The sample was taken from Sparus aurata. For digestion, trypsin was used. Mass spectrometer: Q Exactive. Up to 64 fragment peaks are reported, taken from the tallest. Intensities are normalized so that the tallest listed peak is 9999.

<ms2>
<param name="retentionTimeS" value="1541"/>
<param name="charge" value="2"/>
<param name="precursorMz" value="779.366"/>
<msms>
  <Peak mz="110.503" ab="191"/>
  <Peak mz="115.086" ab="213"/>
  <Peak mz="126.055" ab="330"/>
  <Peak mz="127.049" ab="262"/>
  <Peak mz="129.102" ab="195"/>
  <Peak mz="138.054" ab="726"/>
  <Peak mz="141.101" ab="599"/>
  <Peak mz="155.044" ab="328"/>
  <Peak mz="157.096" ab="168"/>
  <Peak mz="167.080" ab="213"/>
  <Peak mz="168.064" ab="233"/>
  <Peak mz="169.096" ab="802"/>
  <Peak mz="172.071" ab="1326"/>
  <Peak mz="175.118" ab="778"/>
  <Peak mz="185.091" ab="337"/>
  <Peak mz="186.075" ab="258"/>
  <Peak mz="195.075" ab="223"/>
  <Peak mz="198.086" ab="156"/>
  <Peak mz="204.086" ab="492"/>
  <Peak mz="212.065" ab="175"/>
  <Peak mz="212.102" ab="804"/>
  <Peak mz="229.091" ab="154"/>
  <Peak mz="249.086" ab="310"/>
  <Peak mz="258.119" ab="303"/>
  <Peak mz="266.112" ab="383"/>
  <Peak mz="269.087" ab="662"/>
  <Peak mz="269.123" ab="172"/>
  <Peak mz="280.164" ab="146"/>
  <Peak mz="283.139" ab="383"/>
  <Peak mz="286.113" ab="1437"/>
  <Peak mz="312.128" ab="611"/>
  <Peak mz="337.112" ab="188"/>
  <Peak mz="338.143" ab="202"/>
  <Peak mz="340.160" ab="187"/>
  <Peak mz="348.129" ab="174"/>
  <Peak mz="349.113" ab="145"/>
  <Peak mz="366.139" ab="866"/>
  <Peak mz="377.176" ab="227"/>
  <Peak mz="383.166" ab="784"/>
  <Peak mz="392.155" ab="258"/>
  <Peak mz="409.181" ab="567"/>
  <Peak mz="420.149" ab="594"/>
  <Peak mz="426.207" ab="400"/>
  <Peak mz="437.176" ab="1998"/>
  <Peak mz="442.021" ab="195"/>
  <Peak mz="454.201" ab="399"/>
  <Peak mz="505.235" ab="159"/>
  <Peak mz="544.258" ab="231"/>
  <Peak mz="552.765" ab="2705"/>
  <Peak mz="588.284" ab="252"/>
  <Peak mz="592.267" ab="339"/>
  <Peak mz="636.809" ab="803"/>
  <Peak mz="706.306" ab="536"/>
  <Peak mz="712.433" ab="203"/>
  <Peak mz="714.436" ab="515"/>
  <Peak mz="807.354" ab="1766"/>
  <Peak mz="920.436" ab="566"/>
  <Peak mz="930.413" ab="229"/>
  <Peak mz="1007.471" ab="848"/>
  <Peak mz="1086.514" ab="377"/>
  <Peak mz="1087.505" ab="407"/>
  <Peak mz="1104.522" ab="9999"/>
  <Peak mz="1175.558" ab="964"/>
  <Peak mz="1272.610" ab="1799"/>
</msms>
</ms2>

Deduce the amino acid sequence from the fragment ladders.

The precursor is at m/z 779.366, its charge is 2+, and its neutral mass is 1556.717 Da.

Start at 19.018 (water plus a proton) and follow the y series from the C-terminus:
y1 175.118: +156.100 = R
y3 377.176: +202.058 = a gap that fits A + M, or D + S (order open)
y4 505.235: +128.059 = Q
y5 592.267: +87.032 = S
y6 706.306: +114.039 = N
y7 807.354: +101.048 = T
y8 920.436: +113.082 = L/I
y9 1007.471: +87.035 = S
y10 1104.522: +97.051 = P
y11 1175.558: +71.036 = A
y12 1272.610: +97.052 = P
Gap between the last y ion and the whole peptide (MH+): 285.11 = a gap, left open

b fragments, read from the N-terminus, starting with one proton (1.007):
b2 172.071: +171.064 = a gap that fits G + N (order open)
b3 286.113: +114.042 = N
b4 383.166: +97.053 = P
b5 454.201: +71.035 = A

Together the steps give (171.064 Da)NPAPSLTNSQ(202.058 Da)R, with each open stretch written as its mass. I and L are not distinguished.

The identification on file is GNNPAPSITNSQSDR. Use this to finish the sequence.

GN accounts for the 171.064 gap (calc. 171.064).
SD accounts for the 202.058 gap (calc. 202.059).
Whole peptide: calculated 1556.718 Da, measured 1556.717.

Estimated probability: 99%
Fragment assignments: y10 1104.522 | y10(2+) 552.765 | b5-17 437.176 | y12 1272.610 | y7 807.354 | b3 286.113 | b2 172.071 | y11 1175.558 | b4-17 366.139 | y9 1007.471 | internal-NP 212.102 | y12(2+) 636.809 | internal-PA 169.096 | b4 383.166 | y1 175.118 | b3-17 269.087 | internal-PA-28 141.101 | y8 920.436 | y6 706.306 | y10-17 1087.505 | a5 426.207 | b5 454.201 | internal-NPA 283.139 | y10-18 1086.514 | y5 592.267 | internal-PS 185.091 | b2-17 155.044 | a3 258.119 | y11(2+) 588.284 | y3 377.176 | internal-PS-18 167.080 | internal-PS-28 157.096 | y4 505.235 | internal-NN 229.091